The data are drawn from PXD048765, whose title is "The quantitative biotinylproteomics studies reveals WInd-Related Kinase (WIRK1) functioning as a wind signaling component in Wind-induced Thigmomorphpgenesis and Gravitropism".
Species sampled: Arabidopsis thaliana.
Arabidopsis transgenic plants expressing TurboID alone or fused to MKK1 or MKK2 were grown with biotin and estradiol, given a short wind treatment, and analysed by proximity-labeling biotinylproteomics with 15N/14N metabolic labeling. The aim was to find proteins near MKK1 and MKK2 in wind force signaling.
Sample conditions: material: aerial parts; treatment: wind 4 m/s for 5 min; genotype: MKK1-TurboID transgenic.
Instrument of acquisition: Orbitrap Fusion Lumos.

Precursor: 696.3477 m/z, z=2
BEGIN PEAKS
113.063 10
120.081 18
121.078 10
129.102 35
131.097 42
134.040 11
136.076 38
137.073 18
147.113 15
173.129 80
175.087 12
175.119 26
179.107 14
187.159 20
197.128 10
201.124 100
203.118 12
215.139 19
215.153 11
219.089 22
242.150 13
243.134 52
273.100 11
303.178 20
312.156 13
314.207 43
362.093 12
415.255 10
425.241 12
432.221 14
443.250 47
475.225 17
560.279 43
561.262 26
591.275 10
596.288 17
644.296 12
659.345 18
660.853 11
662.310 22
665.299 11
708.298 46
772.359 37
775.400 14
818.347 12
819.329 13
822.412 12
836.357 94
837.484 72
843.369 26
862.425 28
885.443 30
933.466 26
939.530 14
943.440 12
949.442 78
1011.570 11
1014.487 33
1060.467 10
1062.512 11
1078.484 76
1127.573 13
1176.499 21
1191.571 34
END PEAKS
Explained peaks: y1+ (175.119); y2+ (303.178); y3+ (432.221); y4+ (561.262); y5+ (708.298); y6+ (836.357); y7+ (949.442); y7++ (475.225); y8+ (1078.484); y9+ (1191.571); y9++ (596.288); b2+ (201.124); b3+ (314.207); b4+ (443.250); y5-CH4SO+ (644.296); y6-CH4SO+ (772.359); y6-H2O+ (818.347); y6-NH3+ (819.329); y7-CH4SO+ (885.443); y8-CH4SO+ (1014.487); y8-H2O+ (1060.467); y9-CH4SO+ (1127.573); b4-H2O+ (425.241); b8-NH3+ (943.440); a2+ (173.129); a4+ (415.255); internal LE-CO (215.139); internal IQ (242.150); internal LE (243.134)
Call: SLLEIQM[+15.9949]EEQR (99%)
Molecular formula: C57H98N16O22S; Mass error: +3.3 ppm; Share of listed intensity explained: 59%; Neutral mass: 1390.681 Da